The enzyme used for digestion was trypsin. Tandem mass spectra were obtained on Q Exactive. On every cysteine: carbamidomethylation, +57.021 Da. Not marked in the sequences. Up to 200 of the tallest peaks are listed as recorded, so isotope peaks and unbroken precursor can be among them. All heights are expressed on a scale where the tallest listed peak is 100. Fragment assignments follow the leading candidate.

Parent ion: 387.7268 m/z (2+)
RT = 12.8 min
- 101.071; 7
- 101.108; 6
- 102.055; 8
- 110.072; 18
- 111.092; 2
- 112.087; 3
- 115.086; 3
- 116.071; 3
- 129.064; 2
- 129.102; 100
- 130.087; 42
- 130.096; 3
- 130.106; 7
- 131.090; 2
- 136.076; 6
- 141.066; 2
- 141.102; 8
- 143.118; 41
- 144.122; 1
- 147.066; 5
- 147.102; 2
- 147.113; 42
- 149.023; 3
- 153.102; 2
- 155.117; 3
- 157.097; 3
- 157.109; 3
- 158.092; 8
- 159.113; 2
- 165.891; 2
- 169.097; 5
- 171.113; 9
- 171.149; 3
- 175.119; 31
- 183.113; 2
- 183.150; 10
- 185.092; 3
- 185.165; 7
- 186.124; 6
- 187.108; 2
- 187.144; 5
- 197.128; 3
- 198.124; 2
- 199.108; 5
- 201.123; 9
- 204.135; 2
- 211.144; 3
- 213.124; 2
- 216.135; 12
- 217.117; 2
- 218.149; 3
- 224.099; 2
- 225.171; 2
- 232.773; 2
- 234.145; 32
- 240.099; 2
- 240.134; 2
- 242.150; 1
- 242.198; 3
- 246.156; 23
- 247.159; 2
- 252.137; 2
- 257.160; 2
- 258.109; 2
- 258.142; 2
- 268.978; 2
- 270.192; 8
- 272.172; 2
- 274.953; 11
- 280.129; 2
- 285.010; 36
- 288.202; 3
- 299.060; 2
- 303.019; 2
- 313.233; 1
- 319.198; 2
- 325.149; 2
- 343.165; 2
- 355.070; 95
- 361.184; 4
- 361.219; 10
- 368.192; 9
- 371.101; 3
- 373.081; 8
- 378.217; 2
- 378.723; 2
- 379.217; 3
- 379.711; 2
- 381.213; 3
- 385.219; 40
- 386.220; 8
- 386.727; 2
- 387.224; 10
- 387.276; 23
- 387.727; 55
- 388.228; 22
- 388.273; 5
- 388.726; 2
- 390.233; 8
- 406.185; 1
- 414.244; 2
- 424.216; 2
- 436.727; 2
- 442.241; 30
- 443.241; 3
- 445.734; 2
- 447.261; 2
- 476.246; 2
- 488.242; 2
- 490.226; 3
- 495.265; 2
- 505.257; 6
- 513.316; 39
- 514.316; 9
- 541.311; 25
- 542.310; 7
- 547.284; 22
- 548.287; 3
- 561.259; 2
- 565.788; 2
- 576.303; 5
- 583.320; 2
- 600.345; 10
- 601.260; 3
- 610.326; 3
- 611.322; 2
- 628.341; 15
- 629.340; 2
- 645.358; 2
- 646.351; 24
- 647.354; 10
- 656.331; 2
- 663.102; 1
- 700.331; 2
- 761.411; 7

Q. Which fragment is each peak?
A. immonium K = 101.108 | immonium R-NH3 = 112.087 | y1-H2O+ = 129.102 | y1-NH3+ = 130.087 | y1-H2O+ 13C = 130.106 | y1-NH3+ 13C = 131.090 | y1+ = 147.113 | y4-NH3++ = 187.108 | y2-H2O+ = 216.135 | y2-NH3+ = 217.117 | y2+ = 234.145 | a2+ = 242.198 | b2+ = 270.192 | b3-NH3+ = 368.192 | precursor-H2O++ = 378.723 | precursor-NH3++ = 379.217 | b3+ = 385.219 | b3+ 13C = 386.220 | precursor++ = 387.727 | precursor++ 13C = 388.228 | precursor++ 13C2 = 388.726 | y4+ = 390.233 | a4+ = 414.244 | b4+ = 442.241 | b4+ 13C = 443.241 | y5+ = 505.257 | a5+ = 513.316 | a5+ 13C = 514.316 | b5+ = 541.311 | b5+ 13C = 542.310 | a6+ = 600.345 | b6-H2O+ = 610.326 | b6+ = 628.341 | b6+ 13C = 629.340

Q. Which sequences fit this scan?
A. RIDGVSK, 0.95

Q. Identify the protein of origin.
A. VWFA domain-containing protein (BKP66_07500, A0AAP7N9P6), residues 52 to 58 (not unique: other genes encoding it, 1).

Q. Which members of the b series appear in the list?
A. b2, b3, b4, b5 and b6.

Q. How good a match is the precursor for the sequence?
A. The calculated m/z is 387.7271, so the error is -0.7 ppm.

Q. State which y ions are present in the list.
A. y1, y2, y4 and y5.